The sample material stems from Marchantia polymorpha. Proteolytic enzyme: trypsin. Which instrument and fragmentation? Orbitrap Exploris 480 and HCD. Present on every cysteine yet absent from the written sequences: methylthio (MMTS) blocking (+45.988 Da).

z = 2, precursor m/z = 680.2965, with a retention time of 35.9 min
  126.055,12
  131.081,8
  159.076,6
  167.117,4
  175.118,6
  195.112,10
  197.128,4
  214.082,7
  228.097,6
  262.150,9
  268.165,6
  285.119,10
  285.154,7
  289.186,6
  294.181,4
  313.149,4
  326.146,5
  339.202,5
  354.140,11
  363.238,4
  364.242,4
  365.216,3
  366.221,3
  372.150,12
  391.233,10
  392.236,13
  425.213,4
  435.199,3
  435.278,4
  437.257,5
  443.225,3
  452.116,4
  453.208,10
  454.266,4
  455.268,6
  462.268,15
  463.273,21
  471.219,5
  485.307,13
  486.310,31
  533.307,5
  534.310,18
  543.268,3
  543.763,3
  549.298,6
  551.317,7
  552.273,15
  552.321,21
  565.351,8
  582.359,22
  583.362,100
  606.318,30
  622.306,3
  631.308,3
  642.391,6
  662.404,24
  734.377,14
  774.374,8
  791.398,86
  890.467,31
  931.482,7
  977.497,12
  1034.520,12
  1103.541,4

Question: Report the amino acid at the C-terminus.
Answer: R, that is, arginine.

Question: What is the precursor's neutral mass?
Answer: The neutral mass is 1358.578 Da, from (m/z − 1.00728) × 2.

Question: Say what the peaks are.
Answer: {"175.118": "y_1", "262.150": "y_2", "462.268": "y_4", "549.298": "y_5", "606.318": "y_6", "734.377": "y_7", "791.398": "y_8", "890.467": "y_9", "977.497": "y_10", "1034.520": "y_11", "159.076": "b_2", "774.374": "y_8-NH3", "1103.541": "y_12-H3PO4", "552.273": "y_12-H3PO4²⁺", "228.097": "b_3-H3PO4", "285.119": "b_4-H3PO4", "372.150": "b_5-H3PO4", "452.116": "b_5-H2O", "471.219": "b_6-H3PO4", "131.081": "a_2", "631.308": "parent-H3PO4²⁺", "285.154": "int(VGQ)"}

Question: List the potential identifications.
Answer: {"SAS[Phospho]GSVGQGSSISR": 0.99}